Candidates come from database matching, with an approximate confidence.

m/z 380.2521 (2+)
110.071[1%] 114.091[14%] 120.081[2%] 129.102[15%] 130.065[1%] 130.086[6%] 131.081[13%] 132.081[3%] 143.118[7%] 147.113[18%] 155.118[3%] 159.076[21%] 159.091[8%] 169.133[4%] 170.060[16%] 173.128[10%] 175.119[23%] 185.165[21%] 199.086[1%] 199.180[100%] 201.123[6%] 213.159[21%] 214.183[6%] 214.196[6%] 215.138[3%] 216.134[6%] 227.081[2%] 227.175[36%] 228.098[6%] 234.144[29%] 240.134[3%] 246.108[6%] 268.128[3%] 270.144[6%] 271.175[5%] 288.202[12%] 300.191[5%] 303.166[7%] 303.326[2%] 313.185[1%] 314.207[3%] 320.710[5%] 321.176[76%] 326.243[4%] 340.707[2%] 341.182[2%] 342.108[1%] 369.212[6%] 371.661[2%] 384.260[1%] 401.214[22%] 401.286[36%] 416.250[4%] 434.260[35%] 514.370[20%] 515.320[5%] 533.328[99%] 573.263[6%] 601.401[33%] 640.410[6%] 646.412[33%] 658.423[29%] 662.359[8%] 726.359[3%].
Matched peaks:
129.102  y1-H2O+
130.086  y1-NH3+
147.113  y1+
199.180  a2+
201.123  y2-NH3+
227.175  b2+
515.320  y5-H2O+
533.328  y5+
646.412  y6+
Ranking:
1. ILTITAK [70%]
Neutral mass: 758.490 Da

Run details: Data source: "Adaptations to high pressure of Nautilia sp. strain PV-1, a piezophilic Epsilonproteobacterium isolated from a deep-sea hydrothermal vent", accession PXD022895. Taxon: Nautilia sp. PV-1. Sample details: strain: PV-1; material: cells; genome: NZ_CP026530. Digestion: trypsin. Acquisition instrument: Q Exactive HF.